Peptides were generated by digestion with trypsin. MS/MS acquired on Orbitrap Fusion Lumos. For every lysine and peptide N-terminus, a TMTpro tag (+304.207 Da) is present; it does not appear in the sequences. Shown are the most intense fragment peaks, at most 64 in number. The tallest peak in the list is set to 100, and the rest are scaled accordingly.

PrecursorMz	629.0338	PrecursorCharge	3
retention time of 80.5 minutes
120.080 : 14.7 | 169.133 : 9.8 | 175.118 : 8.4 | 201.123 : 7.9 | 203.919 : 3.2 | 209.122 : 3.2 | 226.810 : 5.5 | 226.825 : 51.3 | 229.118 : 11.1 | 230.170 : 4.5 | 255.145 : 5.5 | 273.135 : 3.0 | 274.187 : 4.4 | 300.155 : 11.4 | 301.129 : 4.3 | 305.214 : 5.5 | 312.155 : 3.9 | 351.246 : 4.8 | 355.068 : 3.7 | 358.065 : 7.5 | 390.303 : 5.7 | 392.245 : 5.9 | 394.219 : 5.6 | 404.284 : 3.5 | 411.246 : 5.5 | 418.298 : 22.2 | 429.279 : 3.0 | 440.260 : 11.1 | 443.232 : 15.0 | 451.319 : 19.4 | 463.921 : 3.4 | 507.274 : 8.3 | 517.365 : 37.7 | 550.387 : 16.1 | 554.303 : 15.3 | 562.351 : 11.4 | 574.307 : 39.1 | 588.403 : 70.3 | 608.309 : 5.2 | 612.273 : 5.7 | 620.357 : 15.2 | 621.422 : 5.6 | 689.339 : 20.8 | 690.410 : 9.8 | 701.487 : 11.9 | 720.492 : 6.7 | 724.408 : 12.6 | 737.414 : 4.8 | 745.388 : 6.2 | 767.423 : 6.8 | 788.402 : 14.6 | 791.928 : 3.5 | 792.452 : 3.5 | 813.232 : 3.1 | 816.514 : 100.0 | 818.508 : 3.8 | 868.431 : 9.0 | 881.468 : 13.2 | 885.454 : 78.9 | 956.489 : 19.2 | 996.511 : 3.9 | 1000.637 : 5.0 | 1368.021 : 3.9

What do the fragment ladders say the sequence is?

The precursor ion (m/z 629.0338, charge 3+) has a neutral mass of 1884.080 Da.

Series: y; read from: C-terminus; start: water plus a proton (19.018):
y1 175.118: +156.100 = R
y2 274.187: +99.069 = V
y3 411.246: +137.059 = H
y4 574.307: +163.061 = Y
y5 689.339: +115.032 = D
y6 788.402: +99.063 = V
y7 885.454: +97.052 = P
y8 956.489: +71.035 = A
What is left from the last y ion to MH+: 928.60 = a gap that this step does not resolve

The b series is read from the N-terminus and starts from a proton (1.007):
b1 418.298: +417.291 = L/I with the terminal +304.21
b2 517.365: +99.067 = V
b3 588.403: +71.038 = A
b4 701.487: +113.084 = L/I
b5 816.514: +115.027 = D
b7 1000.637: +184.123 = a gap consistent with A + L/I

The complement of y 956.489 lies 113.09 from b 816.514: L/I

Peptide matched to the spectrum: LVAIDIAPVDYHVR, computed mass 1884.079 Da. The steps do not tell L from I, so the letters chosen there are not shown by the ladders.

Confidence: 99%
Ions assigned: y1 at 175.118, internal ID-CO at 201.123, internal ID at 229.118, internal YH-CO at 273.135, y2 at 274.187, internal AID at 300.155, internal YH at 301.129, whole tag at 305.214, internal PVD at 312.155, a1 at 390.303, y3-NH3 at 394.219, y3 at 411.246, b1 at 418.298, y7^2 at 443.232, b2 at 517.365, y4 at 574.307, b3 at 588.403, internal PVDYH at 612.273, y5 at 689.339, b4 at 701.487, y6 at 788.402, b5 at 816.514, y7-NH3 at 868.431, y7 at 885.454, y8 at 956.489, b7 at 1000.637
Probable co-eluting peptide: SDLFNVNAGIVK (3+, m/z 629.04): y1 at 451.319, b2 at 507.274, y2 at 550.387, b3 at 620.357, y4 at 720.492, b4 at 767.423, b5 at 881.468